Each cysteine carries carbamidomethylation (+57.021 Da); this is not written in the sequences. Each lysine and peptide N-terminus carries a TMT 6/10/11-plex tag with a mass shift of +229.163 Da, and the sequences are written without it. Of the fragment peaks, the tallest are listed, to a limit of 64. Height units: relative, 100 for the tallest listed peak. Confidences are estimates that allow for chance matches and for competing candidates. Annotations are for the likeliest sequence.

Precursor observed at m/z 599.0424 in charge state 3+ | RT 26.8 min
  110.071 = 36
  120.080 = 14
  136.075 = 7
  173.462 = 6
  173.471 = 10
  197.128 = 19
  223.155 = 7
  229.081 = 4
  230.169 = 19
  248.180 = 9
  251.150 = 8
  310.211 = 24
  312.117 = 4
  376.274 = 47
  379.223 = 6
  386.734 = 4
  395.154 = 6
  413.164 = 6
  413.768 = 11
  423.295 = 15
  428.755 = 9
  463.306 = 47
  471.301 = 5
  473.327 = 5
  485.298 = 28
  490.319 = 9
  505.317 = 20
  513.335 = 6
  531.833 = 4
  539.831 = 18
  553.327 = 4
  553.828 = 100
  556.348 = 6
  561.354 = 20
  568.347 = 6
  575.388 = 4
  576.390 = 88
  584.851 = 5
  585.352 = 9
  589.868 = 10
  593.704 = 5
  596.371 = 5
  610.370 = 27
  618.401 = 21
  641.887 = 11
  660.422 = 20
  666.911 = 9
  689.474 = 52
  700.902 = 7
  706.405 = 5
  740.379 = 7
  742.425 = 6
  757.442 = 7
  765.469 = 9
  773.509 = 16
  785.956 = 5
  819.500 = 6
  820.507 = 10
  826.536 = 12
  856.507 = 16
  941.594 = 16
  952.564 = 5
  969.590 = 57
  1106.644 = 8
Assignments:
y1 +K: 376.274
y2 +S: 463.306
y3 +L: 576.390
y4 +I: 689.474
y5 +H: 826.536
y5 2+: 413.768
b4: 757.442
b4 2+: 379.223
b5 +V: 856.507
b5 2+: 428.755
b6 +I: 969.590
b6 2+: 485.298
b7 +H: 1106.644
b7 2+: 553.828
b8 2+ +I: 610.370
b9 2+ +L: 666.911
y2-H2O 2+: 223.155
b6-NH3: 952.564
a6: 941.594
int IH: 251.150
imm. H: 110.071
intact tag: 230.169
Likeliest peptide: RLEEVIHILSK
ID confidence: almost certain, 99%
Close rivals: n/a
Modifications: only the fixed ones
Share of listed intensity explained: 61%
Backbone bonds with an ion: 7 of 10
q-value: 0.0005
Source protein: Mediator of RNA polymerase II transcription subunit 1 (CTHT_0063280, G0SEC7)
Location: 116-126

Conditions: The sample material stems from Thermochaetoides thermophila. The sample: strain: CGMCC 3.17990; material: mycelium; medium: CCM medium; time: 3 days growth; temperature: 30, 50 and 55 °C mixed in one TMT set; fraction: 5. Digestion protease: trypsin. Instrument used: Q Exactive Plus. Fragmentation used: HCD.